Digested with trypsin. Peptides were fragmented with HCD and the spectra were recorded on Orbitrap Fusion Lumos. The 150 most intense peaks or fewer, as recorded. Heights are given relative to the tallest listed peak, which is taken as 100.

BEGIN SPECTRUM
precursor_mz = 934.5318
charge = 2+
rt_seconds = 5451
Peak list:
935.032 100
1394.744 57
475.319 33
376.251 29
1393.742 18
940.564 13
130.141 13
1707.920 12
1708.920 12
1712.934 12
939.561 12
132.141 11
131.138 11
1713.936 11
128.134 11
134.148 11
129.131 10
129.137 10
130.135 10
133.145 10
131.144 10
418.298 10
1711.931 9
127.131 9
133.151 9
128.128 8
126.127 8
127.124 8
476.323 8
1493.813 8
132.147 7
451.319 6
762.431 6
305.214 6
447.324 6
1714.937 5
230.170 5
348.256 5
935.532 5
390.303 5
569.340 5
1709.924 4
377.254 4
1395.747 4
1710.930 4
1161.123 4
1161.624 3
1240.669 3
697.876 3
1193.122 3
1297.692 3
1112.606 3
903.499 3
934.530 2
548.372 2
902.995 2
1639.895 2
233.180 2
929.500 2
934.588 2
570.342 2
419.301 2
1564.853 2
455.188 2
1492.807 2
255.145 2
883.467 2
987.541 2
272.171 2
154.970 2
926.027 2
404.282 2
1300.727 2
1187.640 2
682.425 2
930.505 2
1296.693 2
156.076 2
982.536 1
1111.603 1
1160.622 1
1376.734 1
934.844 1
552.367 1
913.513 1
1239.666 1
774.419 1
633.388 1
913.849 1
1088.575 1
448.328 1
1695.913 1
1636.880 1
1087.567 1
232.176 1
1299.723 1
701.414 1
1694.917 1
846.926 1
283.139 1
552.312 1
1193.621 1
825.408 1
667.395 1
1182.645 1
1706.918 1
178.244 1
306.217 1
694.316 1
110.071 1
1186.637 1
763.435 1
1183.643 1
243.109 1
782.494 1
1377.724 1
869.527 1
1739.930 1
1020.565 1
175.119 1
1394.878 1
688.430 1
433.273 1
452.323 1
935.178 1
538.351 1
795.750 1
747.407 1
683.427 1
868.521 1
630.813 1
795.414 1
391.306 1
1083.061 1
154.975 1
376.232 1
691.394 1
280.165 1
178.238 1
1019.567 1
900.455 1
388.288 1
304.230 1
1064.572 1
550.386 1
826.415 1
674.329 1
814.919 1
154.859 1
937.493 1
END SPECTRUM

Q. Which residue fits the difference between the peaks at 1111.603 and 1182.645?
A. The spacing comes out at 71.042. That corresponds to alanine (A), residue mass 71.037.

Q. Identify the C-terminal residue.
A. R, arginine.

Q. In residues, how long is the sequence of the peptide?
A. 17 residues long.

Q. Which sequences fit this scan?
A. (tmtpro)-AVPGGAGDASVLPSLPR
Estimated probability: 0.99
Runners-up: none in contention

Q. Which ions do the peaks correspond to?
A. 126.127 reporter, 127.124 reporter, 127.131 reporter, 128.128 reporter, 128.134 reporter, 129.131 reporter, 129.137 reporter, 130.135 reporter, 130.141 reporter, 131.138 reporter, 131.144 reporter, 132.141 reporter, 132.147 reporter, 133.145 reporter, 133.151 reporter, 134.148 reporter, 175.119 y1, 243.109 int(GGAG), 255.145 y2-NH3, 272.171 y2, 283.139 int(PGGA), 305.214 intact tag, 306.217 intact tag+i, 348.256 a1, 376.251 b1, 377.254 b1+i, 447.324 a2, 448.328 a2+i, 455.188 int(PGGAGD), 475.319 b2, 476.323 b2+i, 552.312 y5-NH3, 569.340 y5, 570.342 y5+i, 682.425 y6, 683.427 y6+i, 868.521 y8, 929.500 b8, 930.505 b8+i, 934.530 precursor^2, 939.561 y9, 940.564 y9+i, 1087.567 b10, 1088.575 b10+i, 1111.603 y11, 1182.645 y12, 1183.643 y12+i, 1186.637 b11, 1239.666 y13, 1296.693 y14, 1299.723 b12, 1300.727 b12+i, 1393.742 y15, 1492.807 y16

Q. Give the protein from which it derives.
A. Regulator of microtubule dynamics protein 3 (RMDN3, Q96TC7), residues 68 to 84.